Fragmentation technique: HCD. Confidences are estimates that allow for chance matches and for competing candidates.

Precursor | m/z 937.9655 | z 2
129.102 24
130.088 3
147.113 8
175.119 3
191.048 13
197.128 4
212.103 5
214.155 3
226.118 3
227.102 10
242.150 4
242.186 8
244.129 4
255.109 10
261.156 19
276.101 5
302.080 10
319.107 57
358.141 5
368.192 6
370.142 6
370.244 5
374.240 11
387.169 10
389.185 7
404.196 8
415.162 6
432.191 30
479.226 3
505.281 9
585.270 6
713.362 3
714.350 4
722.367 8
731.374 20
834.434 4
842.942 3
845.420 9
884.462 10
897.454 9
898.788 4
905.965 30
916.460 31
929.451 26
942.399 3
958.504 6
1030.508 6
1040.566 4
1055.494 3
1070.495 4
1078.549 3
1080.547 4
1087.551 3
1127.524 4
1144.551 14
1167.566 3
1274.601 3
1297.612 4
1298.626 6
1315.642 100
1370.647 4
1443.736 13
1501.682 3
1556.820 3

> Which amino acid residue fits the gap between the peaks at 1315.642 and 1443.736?
Peak-to-peak difference 128.094; matches lysine (K), residue mass 128.095.

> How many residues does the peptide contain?
15 residues in total.

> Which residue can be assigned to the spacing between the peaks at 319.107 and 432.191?
Gap: 113.084 | Match: leucine or isoleucine (L/I) | Residue mass: 113.084

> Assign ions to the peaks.
y1 +K = 147.113; y2 +N = 261.156; y3 +L = 374.240; y4 +M = 505.281; y6 +PE = 731.374; y7 +N = 845.420; y8 +I = 958.504; y9 +E = 1087.551; y11 +PM = 1315.642; y12 +K = 1443.736; y12++ = 722.367; y13 +L = 1556.820; y14++ +Q = 842.942; b1 +[Carbamyl]-M[Oxidation] = 191.048; b2 +Q = 319.107; b3 +L = 432.191; b8 = 1030.508; b9 +N = 1144.551; b11 +PE = 1370.647; b12 +M = 1501.682; y1-H2O = 129.102; y1-NH3 = 130.088; y2-NH3 = 244.129; y6-H2O = 713.362; y6-NH3 = 714.350; y14-NH3++ = 834.434; b2-CH4SO = 255.109; b2-NH3 = 302.080; b3-CH4SO = 368.192; b3-NH3 = 415.162; b9-CH4SO = 1080.547; b9-NH3 = 1127.524; a3 = 404.196; prec-CH4SO++ = 905.965; prec-NH3++ = 929.451; int(NP) = 212.103; int(QL-CO) = 214.155; int(PE) = 227.102; int(QL) = 242.150; int(LK) = 242.186; int(PME) = 358.141; int(QLK) = 370.244; int(PMEIN) = 585.270

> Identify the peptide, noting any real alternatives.
1) [Carbamyl]-M[Oxidation]QLKPMEINPEMLNK 0.99

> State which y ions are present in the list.
y1, y2, y3, y4, y6, y7, y8, y9, y11, y12, y13 and y14.

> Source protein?
Ubiquitin carboxyl-terminal hydrolase isozyme L1 (UCHL1, P09936), residues 1 to 15.